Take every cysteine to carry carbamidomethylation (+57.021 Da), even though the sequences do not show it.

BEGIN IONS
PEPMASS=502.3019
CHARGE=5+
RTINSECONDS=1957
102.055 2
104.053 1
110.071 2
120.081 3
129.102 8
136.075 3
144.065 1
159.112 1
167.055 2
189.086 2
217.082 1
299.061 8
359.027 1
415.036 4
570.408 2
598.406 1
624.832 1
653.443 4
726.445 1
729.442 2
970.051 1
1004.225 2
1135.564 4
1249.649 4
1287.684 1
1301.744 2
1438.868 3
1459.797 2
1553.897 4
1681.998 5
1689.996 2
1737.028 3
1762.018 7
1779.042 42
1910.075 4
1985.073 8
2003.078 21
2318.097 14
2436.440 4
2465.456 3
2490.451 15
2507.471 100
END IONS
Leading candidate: KRVTIMPKDIQLARRIRGERA
How sure: probable, 90%
Mods: none; Theoretical neutral mass: 2506.4754 Da; Matched intensity: 57%; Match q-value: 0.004; Neutral mass: 2506.473 Da; Stretches of unproven order: K1-I5, I10-A21
Ion assignments: y12 (1438.87) | y13 +D (1553.90) | y14 +K (1682.00) | y15 +P (1779.04) | y16 +M (1910.08) | b5 (598.41) | b6 +M (729.44) | y15-NH3 (1762.02) | a5 (570.41) | precursor (2507.47) | immonium E (102.06) | immonium M (104.05)

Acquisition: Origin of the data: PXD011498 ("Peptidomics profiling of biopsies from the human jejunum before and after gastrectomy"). The biological source of the sample is Homo sapiens. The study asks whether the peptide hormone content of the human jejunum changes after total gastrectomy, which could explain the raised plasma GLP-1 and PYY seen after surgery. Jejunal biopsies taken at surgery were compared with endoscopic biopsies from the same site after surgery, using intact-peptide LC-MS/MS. Recorded for this sample: material: jejunum biopsy tissue; extract: peptides, guanidine HCl homogenate, acetonitrile precipitation, HLB solid phase extraction, reduced and alkylated. Protease: none. Measured on Q Exactive.